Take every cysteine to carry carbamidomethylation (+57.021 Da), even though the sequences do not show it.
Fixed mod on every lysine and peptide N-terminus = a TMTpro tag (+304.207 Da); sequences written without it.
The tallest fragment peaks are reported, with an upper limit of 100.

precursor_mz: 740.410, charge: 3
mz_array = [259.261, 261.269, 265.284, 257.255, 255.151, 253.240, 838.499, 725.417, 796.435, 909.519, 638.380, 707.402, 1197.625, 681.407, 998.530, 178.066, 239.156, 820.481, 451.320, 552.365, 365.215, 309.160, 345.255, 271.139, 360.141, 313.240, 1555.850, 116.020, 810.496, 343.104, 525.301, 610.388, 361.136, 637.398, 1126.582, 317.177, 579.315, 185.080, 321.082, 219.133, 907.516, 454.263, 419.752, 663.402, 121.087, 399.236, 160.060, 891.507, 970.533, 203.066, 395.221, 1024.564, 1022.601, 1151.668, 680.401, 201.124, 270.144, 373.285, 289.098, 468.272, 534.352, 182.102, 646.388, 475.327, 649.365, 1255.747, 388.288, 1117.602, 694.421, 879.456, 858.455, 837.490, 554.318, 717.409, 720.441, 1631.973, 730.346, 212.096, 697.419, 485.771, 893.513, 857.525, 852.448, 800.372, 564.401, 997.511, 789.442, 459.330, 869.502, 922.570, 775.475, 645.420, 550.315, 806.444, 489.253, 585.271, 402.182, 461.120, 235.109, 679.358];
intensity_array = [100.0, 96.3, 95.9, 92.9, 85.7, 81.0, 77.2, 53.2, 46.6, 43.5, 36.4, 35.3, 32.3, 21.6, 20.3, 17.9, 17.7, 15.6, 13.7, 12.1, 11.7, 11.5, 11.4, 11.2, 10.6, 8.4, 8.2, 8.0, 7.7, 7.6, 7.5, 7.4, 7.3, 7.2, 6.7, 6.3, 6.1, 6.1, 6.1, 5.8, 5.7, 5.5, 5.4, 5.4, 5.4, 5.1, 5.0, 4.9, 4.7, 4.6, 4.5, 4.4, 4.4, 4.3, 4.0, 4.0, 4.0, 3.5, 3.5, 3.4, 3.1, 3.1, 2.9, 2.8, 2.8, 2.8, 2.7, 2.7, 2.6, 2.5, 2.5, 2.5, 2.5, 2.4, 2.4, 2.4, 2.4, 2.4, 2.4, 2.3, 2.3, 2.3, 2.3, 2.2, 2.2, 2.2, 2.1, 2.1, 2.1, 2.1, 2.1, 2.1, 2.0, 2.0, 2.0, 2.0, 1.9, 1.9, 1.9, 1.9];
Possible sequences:
#1 YGISLCQAILDETK	almost certain, 99%
PTMs: only the fixed ones; Chemical formula: C86[13C]14H165N19[15N]4O30S; Calculated monoisotopic mass: 2218.2165 Da; Source protein: Annexin (Anxa1, G3I5L3); Protein positions: 319-332; Species: Cricetulus griseus; Residues the ladder does not order: none
Annotated peaks:
int(LCQ)	402.182
y1	451.320
b1	468.272
b2	525.301
y2-H2O	534.352
y2	552.365
a3	610.388
b3	638.380
y3-H2O	663.402
y3	681.407
a4	697.419
b4-H2O	707.402
b4	725.417
y4	796.435
b5-H2O	820.481
b5	838.499
y5-H2O	891.507
y5	909.519
a6	970.533
b6	998.530
y6	1022.601
b7	1126.582
b8	1197.625

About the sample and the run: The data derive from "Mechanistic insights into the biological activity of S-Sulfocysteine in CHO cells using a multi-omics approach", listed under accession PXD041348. The origin of the sample is Cricetulus griseus. Recorded for this sample: run type: fraction series; strain: CHO-K1 GS; material: cells; extract: tryptic peptides, high pH reversed-phase fraction; fraction: fraction 3. Digestion enzyme: trypsin. MS used: timsTOF Pro.